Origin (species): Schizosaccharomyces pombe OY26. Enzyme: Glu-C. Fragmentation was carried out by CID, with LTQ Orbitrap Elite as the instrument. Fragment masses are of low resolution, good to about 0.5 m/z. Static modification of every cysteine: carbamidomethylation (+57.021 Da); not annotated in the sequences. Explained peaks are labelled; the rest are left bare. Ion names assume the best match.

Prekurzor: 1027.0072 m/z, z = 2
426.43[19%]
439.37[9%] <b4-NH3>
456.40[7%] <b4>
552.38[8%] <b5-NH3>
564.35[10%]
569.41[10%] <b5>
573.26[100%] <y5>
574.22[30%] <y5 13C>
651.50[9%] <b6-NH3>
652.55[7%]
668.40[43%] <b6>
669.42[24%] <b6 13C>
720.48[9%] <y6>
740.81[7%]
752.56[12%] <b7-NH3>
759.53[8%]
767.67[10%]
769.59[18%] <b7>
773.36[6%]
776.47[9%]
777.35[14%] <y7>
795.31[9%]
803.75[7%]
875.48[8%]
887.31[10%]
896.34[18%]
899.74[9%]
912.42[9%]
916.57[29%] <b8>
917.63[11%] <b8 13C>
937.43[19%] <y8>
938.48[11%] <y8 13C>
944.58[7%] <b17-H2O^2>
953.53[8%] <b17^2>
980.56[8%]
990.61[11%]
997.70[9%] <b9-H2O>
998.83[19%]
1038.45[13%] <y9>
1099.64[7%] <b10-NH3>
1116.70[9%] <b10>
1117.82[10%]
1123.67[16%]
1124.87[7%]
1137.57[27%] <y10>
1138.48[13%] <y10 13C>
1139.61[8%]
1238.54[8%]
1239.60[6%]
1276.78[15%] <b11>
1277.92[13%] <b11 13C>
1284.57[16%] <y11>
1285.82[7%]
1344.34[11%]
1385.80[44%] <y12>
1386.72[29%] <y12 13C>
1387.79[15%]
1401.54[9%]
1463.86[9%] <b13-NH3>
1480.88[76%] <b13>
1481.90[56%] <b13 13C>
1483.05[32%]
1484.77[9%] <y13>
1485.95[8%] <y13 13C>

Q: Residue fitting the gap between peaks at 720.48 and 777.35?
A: The match is glycine (G): gap 56.87, residue mass 57.02.

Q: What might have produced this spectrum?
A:
#1 NKNVLVTFVTCGFPNVDE: confident

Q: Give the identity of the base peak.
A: Ion: y5. m/z: 573.26. Corresponds to the last 5 residues (PNVDE), charge 1+.